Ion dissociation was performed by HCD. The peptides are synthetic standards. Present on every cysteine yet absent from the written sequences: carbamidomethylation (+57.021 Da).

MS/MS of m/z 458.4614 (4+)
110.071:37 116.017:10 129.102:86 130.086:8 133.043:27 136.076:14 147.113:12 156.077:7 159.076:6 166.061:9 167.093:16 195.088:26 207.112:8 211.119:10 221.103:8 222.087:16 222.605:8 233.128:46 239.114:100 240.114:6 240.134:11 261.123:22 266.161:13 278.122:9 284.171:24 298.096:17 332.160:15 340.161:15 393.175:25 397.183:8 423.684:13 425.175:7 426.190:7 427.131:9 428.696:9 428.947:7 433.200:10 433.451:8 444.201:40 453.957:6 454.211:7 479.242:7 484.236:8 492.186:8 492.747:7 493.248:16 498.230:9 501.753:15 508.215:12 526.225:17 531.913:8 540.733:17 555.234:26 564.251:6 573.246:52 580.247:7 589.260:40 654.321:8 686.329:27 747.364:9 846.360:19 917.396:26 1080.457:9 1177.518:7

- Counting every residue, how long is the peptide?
  Its length is 15 residues.

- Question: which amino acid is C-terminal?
  Lysine, i.e. K.

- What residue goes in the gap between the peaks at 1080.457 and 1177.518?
  The separation is 97.061, consistent with proline (P) at residue mass 97.053.

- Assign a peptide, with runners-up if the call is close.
  THTGEKPYACLECHK [99%]

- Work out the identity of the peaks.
  immonium H: 110.071
y1-H2O+: 129.102
y1-NH3+: 130.086
immonium C(cam): 133.043
immonium Y: 136.076
y1+: 147.113
int. TG: 159.076
a2+: 211.119
b2-H2O+: 221.103
y3++: 222.605
int. PY-CO: 233.128
b2+: 239.114
int. PY: 261.123
y2-H2O+: 266.161
y4-H2O++: 278.122
y2+: 284.171
int. CH: 298.096
int. PYA: 332.160
b3+: 340.161
y9+++: 393.175
b4+: 397.183
y6++: 423.684
int. HTGE: 425.175
y3-H2O+: 426.190
y14++++: 433.200
y14++++ M+1: 433.451
y3+: 444.201
precursor-H2O++++: 453.957
precursor-H2O++++ M+1: 454.211
b9-H2O++: 484.236
a5+: 498.230
b5-H2O+: 508.215
b5+: 526.225
y8++: 540.733
y4-H2O+: 555.234
b10-H2O++: 564.251
y4+: 573.246
y9++: 589.260
b6+: 654.321
y5+: 686.329
y6+: 846.360
y7+: 917.396
y8+: 1080.457
y9+: 1177.518